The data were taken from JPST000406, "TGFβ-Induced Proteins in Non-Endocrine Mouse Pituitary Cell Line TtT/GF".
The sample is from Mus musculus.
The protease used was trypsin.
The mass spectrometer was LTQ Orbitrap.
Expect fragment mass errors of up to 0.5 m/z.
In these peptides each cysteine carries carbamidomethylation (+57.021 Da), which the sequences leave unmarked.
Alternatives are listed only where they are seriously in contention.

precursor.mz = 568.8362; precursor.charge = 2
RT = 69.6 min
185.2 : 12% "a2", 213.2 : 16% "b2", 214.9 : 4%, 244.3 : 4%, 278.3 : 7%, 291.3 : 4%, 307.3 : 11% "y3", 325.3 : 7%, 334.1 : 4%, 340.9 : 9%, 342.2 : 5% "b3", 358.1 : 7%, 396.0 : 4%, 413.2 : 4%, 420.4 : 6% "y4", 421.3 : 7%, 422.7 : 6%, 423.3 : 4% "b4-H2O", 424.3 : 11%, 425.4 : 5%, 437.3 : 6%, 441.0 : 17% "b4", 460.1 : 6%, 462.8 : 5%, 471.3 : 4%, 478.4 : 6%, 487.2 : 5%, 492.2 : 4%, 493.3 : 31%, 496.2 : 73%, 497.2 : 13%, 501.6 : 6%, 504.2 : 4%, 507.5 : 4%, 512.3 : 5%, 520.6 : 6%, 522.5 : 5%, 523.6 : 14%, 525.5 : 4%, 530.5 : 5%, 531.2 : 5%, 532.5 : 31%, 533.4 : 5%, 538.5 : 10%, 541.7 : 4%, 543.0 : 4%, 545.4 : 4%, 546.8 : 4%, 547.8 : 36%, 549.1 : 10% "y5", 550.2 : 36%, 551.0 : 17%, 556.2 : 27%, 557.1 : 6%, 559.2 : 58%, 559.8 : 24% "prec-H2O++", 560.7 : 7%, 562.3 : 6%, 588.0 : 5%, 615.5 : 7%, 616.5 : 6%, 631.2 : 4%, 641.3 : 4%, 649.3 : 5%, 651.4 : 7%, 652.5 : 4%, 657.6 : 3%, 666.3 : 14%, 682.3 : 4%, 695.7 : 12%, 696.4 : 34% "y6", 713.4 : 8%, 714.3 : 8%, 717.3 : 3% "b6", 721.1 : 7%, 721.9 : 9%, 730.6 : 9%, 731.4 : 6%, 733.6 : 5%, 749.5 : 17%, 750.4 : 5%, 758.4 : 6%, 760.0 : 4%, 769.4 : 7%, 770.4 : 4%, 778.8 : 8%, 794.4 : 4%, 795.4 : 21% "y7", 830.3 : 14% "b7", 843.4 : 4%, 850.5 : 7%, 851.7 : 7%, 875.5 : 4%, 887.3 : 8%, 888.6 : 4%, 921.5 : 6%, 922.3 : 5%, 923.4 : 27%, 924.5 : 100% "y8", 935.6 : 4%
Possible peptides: {"IVEVFEIGPK[Label:13C(6)]": "high"}
Calculated mass: 1135.6584 Da; Precursor error: -0.5 ppm; Bond coverage: 6 of 9; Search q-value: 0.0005; Taxon: Mus musculus; Observed mass: 1135.658 Da